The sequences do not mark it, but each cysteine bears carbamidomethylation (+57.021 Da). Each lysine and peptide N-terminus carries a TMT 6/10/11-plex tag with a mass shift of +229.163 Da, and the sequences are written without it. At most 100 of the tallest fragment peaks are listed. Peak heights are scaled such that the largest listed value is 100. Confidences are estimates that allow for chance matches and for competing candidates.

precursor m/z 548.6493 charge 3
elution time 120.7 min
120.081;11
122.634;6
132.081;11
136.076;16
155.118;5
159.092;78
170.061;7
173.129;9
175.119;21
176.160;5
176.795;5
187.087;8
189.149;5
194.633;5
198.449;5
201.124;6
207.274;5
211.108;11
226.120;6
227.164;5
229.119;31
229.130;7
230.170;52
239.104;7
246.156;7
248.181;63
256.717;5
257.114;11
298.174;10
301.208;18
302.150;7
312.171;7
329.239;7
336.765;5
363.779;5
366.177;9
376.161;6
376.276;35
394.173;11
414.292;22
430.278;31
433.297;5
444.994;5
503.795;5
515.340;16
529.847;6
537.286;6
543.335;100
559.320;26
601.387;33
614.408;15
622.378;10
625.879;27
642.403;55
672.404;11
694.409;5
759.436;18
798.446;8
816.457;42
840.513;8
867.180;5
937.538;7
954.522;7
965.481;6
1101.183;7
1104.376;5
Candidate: ALEVWGSLEALAR
How sure: near certain
Alternatives: none
Calculated monoisotopic mass: 1642.9245 Da; Backbone bonds with an ion: 11 of 12; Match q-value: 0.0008; Protein match: Proton-coupled zinc antiporter SLC30A9, mitochondrial (Slc30a9, Q5IRJ6); Position in protein: 176-188; Measured neutral mass: 1642.926 Da; Order not shown by the fragments: A10-L11
Peak labels: 159.092: immonium W, 173.129: int. SL-CO, 175.119: y1, 201.124: int. SL, 211.108: int. EV-H2O, 229.119: int. EV, 229.130: y2-NH3, 230.170: whole tag, 246.156: y2, 301.208: b1, 414.292: b2, 430.278: y4, 515.340: a3, 543.335: b3, 559.320: y5, 614.408: a4, 642.403: b4, 672.404: y6, 759.436: y7, 798.446: y8-H2O, 816.457: y8, 954.522: b7-H2O

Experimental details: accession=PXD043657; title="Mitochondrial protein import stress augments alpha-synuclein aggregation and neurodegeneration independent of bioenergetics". The sample was prepared from Mus musculus. Experimental condition: material: spinal cord, Triton X-100 insoluble fraction; extract: 0.5% Triton X-100 insoluble fraction. Proteolysis was carried out with trypsin. The instrument used was Orbitrap Fusion Lumos.